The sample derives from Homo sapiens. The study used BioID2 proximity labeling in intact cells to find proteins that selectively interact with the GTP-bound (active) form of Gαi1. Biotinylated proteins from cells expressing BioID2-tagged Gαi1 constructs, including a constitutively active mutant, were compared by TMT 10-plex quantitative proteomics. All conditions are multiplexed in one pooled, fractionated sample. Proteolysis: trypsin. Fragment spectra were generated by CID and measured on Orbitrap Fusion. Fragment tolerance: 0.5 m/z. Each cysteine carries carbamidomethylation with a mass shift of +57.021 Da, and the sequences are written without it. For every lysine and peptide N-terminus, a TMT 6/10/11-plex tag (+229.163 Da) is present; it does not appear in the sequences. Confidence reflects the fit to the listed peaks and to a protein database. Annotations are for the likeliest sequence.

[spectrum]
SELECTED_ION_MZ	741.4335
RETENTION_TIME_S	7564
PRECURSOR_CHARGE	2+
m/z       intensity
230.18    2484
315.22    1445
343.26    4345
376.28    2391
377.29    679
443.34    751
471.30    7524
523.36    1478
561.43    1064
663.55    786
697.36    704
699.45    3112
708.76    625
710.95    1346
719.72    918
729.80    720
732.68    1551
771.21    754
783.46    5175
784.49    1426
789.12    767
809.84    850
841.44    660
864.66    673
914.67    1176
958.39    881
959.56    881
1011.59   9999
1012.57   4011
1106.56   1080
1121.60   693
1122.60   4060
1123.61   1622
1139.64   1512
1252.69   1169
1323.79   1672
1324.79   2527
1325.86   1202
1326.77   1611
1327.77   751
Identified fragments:
376.28,y(1) +K
523.36,y(2) +F
783.46,y(4) +PY
914.67,y(5) +M
1011.59,y(6) +P
1139.64,y(7) +Q
343.26,b(1) +I
471.30,b(2) +Q
699.45,b(4) +PM
959.56,b(6) +PY
1106.56,b(7) +F
1121.60,y(7)-H2O
1122.60,y(7)-NH3
315.22,a(1)
443.34,a(2)
732.68,p-H2O^2+
377.29,y(1) M+1
784.49,y(4) M+1
1012.57,y(6) M+1
1123.61,y(7)-NH3 M+1
Proposed peptide: IQPMPYFK
Confidence: almost certain, 99%
Modified residues: only the fixed ones
Calculated monoisotopic mass: 1480.8518 Da
Share of listed intensity explained: 71%
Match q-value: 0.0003
Species: Homo sapiens
Precursor neutral mass: 1480.852 Da